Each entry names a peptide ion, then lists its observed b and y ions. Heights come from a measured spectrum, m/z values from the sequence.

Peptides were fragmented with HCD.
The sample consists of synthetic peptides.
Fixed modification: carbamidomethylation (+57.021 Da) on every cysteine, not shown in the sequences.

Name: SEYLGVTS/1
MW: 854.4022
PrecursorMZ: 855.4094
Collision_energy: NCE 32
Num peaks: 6
207.0975 21 y2
217.0819 63 b2
380.1452 100 b3
493.2293 6 b4
550.2507 27 b5
649.3192 10 b6

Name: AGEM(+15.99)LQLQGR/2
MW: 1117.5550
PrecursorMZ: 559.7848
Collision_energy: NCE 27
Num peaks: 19
129.0659 11 b2
175.1190 7 y1
232.1404 65 y2
258.1085 25 b3
360.1990 62 y3
405.1439 43 b4
431.2342 31 y7^2+
473.2831 96 y4
495.7555 15 y8^2+
518.2279 22 b5
524.2662 12 y9^2+
601.3416 100 y5
646.2865 21 b6
714.4257 87 y6
759.3705 16 b7
861.4611 33 y7
887.4291 11 b8
990.5037 3 y8
1047.5251 3 y9

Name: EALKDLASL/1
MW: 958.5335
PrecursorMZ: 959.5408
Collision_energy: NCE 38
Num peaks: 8
132.1019 2 y1
201.0870 100 b2
219.1339 9 y2
314.1711 17 b3
557.2930 65 b5
646.3770 12 y6
670.3770 16 b6
741.4141 6 b7

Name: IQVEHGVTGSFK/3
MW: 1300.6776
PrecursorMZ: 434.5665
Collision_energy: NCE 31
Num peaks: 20
147.1128 38 y1
242.1499 24 b2
294.1812 23 y2
304.1635 4 b5^2+
332.6743 3 b6^2+
381.2133 9 y3
416.7192 100 y8^2+
438.2347 17 y4
470.2609 3 b4
481.2405 15 y9^2+
530.7747 32 y10^2+
539.2824 46 y5
578.2933 3 b11^2+
594.8040 10 y11^2+
638.3508 14 y6
664.3413 3 b6
695.3723 88 y7
832.4312 37 y8
921.4789 4 b9
961.4738 22 y9

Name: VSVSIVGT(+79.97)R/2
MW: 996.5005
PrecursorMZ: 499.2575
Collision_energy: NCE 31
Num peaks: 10
175.1190 28 y1
187.1077 71 b2
286.1761 5 b3
373.2082 10 b4
413.1544 16 y3
512.2228 46 y4
625.3069 28 y5
712.3389 100 y6
811.4073 42 y7
898.4394 40 y8

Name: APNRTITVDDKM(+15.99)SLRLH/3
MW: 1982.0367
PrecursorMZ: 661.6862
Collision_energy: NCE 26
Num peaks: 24
156.0768 81 y1
269.1608 12 y2
377.7140 6 b7^2+
386.7104 19 y6^2+
425.2619 19 y3
450.7578 50 y7^2+
508.2713 100 y8^2+
538.3460 12 y4
565.7848 12 y9^2+
606.3226 19 b11^2+
615.3190 12 y10^2+
625.3780 50 y5
679.8403 6 b12^2+
754.4206 12 b7
772.4134 56 y6
772.9087 6 y13^2+
853.4890 19 b8
857.9489 19 b15^2+
900.5084 19 y7
914.4909 44 b16^2+
968.5160 81 b9
1015.5353 6 y8
1083.5430 44 b10
1211.6378 12 b11

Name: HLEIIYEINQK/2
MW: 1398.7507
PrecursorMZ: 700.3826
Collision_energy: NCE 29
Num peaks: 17
147.1128 23 y1
251.1503 100 b2
275.1714 7 y2
380.1928 35 b3
389.2143 34 y3
493.2769 31 b4
502.2984 10 y4
606.3610 28 b5
769.4243 11 b6
794.4043 40 y6
898.4669 40 b7
907.4883 30 y7
1011.5510 13 b8
1020.5724 28 y8
1125.5939 7 b9
1149.6150 90 y9
1262.6991 39 y10

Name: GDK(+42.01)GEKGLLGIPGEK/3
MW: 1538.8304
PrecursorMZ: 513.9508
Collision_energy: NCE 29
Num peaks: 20
147.1128 15 y1
215.6185 8 y4^2+
272.1605 5 y5^2+
329.1638 2 b6^2+
333.1768 9 y3
343.1612 7 b3
414.2165 22 b8^2+
430.2296 100 y4
442.2660 11 y9^2+
499.2693 17 b10^2+
543.3137 36 y5
555.8113 2 b11^2+
599.3455 3 y12^2+
657.3203 23 b6
713.4192 52 y7
827.4258 10 b8
883.5247 6 y9
940.5098 3 b9
997.5313 19 b10
1110.6154 5 b11

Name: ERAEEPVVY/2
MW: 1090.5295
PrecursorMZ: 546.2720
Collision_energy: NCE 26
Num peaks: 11
182.0812 56 y1
281.1496 45 y2
356.6667 27 b6^2+
406.2009 13 b7^2+
455.7351 16 b8^2+
477.2708 3 y4
486.2307 2 b4
615.2733 17 b5
712.3260 4 b6
811.3945 100 b7
910.4629 40 b8

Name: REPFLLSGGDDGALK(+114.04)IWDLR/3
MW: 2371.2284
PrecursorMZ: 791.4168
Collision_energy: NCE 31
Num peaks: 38
175.1190 15 y1
286.1510 12 b2
288.2030 100 y2
403.2299 27 y3
422.2398 3 b7^2+
472.7693 14 y6^2+
529.3113 11 y7^2+
530.2722 23 b4
589.3093 78 y4
593.3406 3 y9^2+
594.2882 2 b11^2+
622.7990 13 b12^2+
643.3562 54 b5
650.8541 4 y10^2+
658.3175 9 b13^2+
702.3933 97 y5
756.4403 58 b6
765.3890 3 y13^2+
808.9050 3 y14^2+
835.9285 11 b15^2+
843.4723 19 b7
892.4705 4 b16^2+
900.4938 7 b8
944.5312 77 y6
957.5153 7 b9
1043.0237 4 b18^2+
1057.6152 42 y7
1072.5422 20 b10
1128.6523 9 y8
1185.6738 12 y9
1187.5691 22 b11
1244.5906 21 b12
1300.7008 8 y10
1315.6277 41 b13
1415.7278 4 y11
1428.7118 29 b14
1529.7706 7 y13
1616.8027 5 y14

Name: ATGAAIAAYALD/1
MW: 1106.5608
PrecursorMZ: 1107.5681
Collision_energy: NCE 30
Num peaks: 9
230.1135 15 b3
247.1288 10 y2
301.1506 55 b4
372.1878 100 b5
485.2718 63 b6
556.3090 76 b7
627.3461 54 b8
790.4094 46 b9
861.4465 27 b10

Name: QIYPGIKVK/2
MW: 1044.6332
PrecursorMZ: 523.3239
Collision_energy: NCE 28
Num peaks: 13
147.1128 28 y1
242.1499 27 b2
246.1812 7 y2
321.2209 34 y6^2+
374.2762 9 y3
402.7525 15 y7^2+
405.2133 6 b3
450.2711 2 b8^2+
544.3817 13 y5
641.4344 100 y6
804.4978 67 y7
899.5349 6 b8
917.5818 6 y8

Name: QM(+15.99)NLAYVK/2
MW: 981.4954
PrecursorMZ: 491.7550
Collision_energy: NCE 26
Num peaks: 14
147.1128 59 y1
246.1812 41 y2
276.1013 9 b2
390.1442 2 b3
409.2445 54 y3
427.7257 2 y7^2+
480.2816 100 y4
503.2282 1 b4
574.2654 5 b5
593.3657 19 y5
707.4086 64 y6
737.3287 5 b6
836.3971 3 b7
854.4440 6 y7